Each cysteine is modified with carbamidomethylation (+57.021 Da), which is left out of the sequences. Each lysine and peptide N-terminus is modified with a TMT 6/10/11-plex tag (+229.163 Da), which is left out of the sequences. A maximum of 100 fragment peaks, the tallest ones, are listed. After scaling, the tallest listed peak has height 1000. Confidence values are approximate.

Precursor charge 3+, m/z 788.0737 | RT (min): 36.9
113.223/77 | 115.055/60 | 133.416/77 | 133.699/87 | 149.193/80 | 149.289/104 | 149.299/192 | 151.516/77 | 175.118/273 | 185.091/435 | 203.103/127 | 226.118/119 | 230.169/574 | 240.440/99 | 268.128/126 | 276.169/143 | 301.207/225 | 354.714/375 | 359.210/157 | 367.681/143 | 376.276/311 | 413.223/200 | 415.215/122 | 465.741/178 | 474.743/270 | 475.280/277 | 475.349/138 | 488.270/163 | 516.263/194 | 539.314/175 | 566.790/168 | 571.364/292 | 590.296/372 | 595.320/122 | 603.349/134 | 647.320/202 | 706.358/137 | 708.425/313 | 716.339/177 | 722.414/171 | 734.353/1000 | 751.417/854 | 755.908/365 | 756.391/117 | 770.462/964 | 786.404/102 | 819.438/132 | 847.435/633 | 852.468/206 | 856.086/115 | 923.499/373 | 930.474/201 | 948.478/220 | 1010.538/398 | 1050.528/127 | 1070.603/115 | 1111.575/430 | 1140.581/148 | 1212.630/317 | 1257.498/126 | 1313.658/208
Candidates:
1. SGTDGSLTTTTTSATPQLHTR	very high, 99%
Formula: C94[13C]4H165N28[15N]O38
Monoisotopic mass: 2361.1975 Da
Error: +0.8 ppm
Matched intensity: 52%
Bonds covered: 15 of 20
From protein: Tau-tubulin kinase 2 (Ttbk2, Q3UVR3)
Location: 300-320
Taxon: Mus musculus
Measured neutral mass: 2361.199 Da
Assignments:
* 175.118 = y1+
* 276.169 = y2+
* 413.223 = y3+
* 751.417 = y6+
* 852.468 = y7+
* 923.499 = y8+
* 1010.538 = y9+
* 1111.575 = y10+
* 1212.630 = y11+
* 1313.658 = y12+
* 590.296 = b4+
* 647.320 = b5+
* 734.353 = b6+
* 847.435 = b7+
* 948.478 = b8+
* 716.339 = b6-H2O+
* 930.474 = b8-H2O+
* 706.358 = a6+
* 819.438 = a7+
* 185.091 = TT-H2O internal
* 203.103 = TT internal
* 226.118 = PQ internal
* 230.169 = whole tag

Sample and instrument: The study's record names Homo sapiens and Mus musculus. The study identifies ubiquitination substrates of the E3 ligase TRIM2 with ubiquitin-specific proximity labelling and TMT proteomics in transfected HEK293-T cells, maps TMEM106B ubiquitination sites and interactors, and profiles the full proteome of wild type versus TRIM2/TRIM3 double knockout mouse stem cell-derived neurons. Proteins were subjected to digestion with trypsin. MS2 fragmentation method: HCD.